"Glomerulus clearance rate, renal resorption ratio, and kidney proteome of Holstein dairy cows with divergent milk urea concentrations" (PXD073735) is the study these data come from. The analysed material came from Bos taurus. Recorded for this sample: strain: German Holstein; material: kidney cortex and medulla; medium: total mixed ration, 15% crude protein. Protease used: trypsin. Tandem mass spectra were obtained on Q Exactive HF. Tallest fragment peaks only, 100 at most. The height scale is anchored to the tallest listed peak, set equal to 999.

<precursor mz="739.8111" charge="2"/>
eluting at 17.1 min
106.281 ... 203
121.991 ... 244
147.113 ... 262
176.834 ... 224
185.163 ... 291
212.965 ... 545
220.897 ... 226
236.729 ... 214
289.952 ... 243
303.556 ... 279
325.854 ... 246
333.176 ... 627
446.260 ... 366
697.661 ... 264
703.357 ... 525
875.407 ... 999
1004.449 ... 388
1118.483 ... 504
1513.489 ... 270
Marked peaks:
y1 147.113
y3 333.176
y4 446.260
y7 703.357
y9 875.407
y10 1004.449
y11 1118.483
Likeliest peptide: GSSENEGDGAEIGEK (0.90)
Mods: none | Precursor mass error: -6.2 ppm | Backbone bonds with an ion: 7 of 14 | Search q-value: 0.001 | From protein: Cytoplasmic dynein 2 light intermediate chain 1 (DYNC2LI1, Q32KV4) | Taxon: Bos taurus | Measured neutral mass: 1477.608 Da | Order not shown by the fragments: G1-E4, G7-D8, G9-E11, G13-E14